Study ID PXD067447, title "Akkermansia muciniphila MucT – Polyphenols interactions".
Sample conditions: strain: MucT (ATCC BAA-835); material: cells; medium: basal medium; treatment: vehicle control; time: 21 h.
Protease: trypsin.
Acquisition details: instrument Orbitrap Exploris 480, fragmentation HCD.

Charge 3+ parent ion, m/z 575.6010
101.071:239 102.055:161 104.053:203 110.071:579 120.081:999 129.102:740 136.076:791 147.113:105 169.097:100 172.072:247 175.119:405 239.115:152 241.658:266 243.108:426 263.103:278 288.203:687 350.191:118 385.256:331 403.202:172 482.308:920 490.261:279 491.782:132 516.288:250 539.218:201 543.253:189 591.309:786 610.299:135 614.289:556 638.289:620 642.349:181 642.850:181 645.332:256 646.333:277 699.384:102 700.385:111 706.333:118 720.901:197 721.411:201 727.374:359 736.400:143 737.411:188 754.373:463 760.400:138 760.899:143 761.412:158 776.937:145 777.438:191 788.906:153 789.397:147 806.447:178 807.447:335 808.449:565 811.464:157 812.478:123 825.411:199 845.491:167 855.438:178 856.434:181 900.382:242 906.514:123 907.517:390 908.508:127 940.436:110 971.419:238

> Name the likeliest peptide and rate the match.
THNEGVFDAYTSDIR, probability 0.99

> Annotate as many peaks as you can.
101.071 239 n/a
102.055 161 Imm-E
104.053 203 n/a
110.071 579 Imm-H
120.081 999 Imm-F
129.102 740 n/a
136.076 791 Imm-Y
147.113 105 n/a
169.097 100 n/a
172.072 247 n/a
175.119 405 y1
239.115 152 b2
241.658 266 n/a
243.108 426 n/a
263.103 278 n/a
288.203 687 y2
350.191 118 n/a
385.256 331 n/a
403.202 172 n/a
482.308 920 n/a
490.261 279 y4
491.782 132 n/a
516.288 250 n/a
539.218 201 b5
543.253 189 n/a
591.309 786 y5
610.299 135 n/a
614.289 556 n/a
638.289 620 b6
642.349 181 n/a
642.850 181 n/a
645.332 256 n/a
646.333 277 n/a
699.384 102 n/a
700.385 111 n/a
706.333 118 n/a
720.901 197 n/a
721.411 201 n/a
727.374 359 n/a
736.400 143 n/a
737.411 188 n/a
754.373 463 y6
760.400 138 n/a
760.899 143 n/a
761.412 158 n/a
776.937 145 n/a
777.438 191 n/a
788.906 153 n/a
789.397 147 n/a
806.447 178 n/a
807.447 335 n/a
808.449 565 n/a
811.464 157 n/a
812.478 123 n/a
825.411 199 y7
845.491 167 n/a
855.438 178 n/a
856.434 181 n/a
900.382 242 b8
906.514 123 n/a
907.517 390 n/a
908.508 127 n/a
940.436 110 y8
971.419 238 b9
Probably mixed in: AGREEALQMLEKKDTLPPIR, charge 4, m/z 574.57; its peaks: 385.26: y3 | 482.31: y4 | 543.25: b5 | 614.29: b6 | 727.37: b7 | 811.46: y7